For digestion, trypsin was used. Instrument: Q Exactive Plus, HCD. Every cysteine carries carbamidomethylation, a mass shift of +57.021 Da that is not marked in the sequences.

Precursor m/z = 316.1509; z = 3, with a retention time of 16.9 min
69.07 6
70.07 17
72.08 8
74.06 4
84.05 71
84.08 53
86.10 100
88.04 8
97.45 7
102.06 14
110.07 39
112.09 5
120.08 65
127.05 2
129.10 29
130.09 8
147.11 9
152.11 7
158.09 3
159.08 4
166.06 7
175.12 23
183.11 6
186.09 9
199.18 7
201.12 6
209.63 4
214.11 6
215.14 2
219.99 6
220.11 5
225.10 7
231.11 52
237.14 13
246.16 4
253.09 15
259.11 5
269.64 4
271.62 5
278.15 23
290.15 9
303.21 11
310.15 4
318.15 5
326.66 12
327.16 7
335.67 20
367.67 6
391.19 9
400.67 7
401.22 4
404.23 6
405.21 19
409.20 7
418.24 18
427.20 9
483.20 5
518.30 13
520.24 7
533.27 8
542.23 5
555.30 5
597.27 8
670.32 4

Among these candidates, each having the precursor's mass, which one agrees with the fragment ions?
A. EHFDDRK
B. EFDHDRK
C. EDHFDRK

B, EFDHDRK.

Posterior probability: 0.99
Assigned peaks: immonium E-18 (84.05) | immonium F (120.08) | immonium K-17 (84.08) | immonium H (110.07) | y1-18 (129.10) | y4^2 (278.15) | y5^2 (335.67) | y3 (418.24) | a1 (102.06) | y5-18^2 (326.66) | y2 (303.21) | y1 (147.11) | y1-17 (130.09) | immonium D (88.04) | b6^2 (400.67) | y6^2 (409.20) | y2^2 (152.11) | immonium R-17 (112.09) | b2-18 (259.11) | y4 (555.30) | y5 (670.32) | y3-17 (401.22) | y3^2 (209.63) | y4-17^2 (269.64) | prec-18^3 (310.15) | y1^2 (74.06)